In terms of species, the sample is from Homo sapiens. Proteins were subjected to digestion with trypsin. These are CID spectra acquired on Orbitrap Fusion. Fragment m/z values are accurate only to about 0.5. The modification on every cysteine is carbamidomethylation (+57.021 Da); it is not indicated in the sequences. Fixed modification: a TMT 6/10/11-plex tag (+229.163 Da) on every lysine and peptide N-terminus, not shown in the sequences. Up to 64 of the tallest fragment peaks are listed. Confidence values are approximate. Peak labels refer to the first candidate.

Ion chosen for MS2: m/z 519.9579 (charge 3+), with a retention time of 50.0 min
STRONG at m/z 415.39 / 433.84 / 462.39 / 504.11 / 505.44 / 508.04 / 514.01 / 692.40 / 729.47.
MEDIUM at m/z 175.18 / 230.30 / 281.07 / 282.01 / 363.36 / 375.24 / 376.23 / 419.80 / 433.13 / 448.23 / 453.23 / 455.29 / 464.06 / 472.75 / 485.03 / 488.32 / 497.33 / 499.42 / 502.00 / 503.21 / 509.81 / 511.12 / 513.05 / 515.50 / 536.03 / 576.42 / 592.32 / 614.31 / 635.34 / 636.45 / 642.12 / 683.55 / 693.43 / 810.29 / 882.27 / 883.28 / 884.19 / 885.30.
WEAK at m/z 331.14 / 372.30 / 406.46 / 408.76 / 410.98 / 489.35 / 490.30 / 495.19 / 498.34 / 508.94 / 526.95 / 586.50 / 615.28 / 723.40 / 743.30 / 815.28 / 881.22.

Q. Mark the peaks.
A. {"y1 +R": 175.18, "y3 +VT": 375.24, "y4 +L": 488.32, "y5 +F": 635.34, "y7(2+) +HG": 415.39, "y8(2+) +D": 472.75, "b1 +T": 331.14, "b5": 729.47, "b6(2+) +H": 433.84, "b7(2+) +G": 462.39, "b8(2+) +F": 536.03, "b9(2+) +L": 592.32, "b3-18": 497.33, "b11-18(2+)": 683.55, "b4 or y11(2+)": 614.31, "y6 or b11(2+)": 692.40, "prec-18(3+)": 514.01, "y4+i": 489.35, "y5+i": 636.45}

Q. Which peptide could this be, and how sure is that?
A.
1. TPSVDHGFLVTR, probability 99%

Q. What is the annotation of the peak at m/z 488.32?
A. Peak m/z 488.32 -> y4: the last 4 residues (LVTR), charge 1+.

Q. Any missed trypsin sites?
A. No missed sites.

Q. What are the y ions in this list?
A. y1, y3, y4, y5, y7 and y8.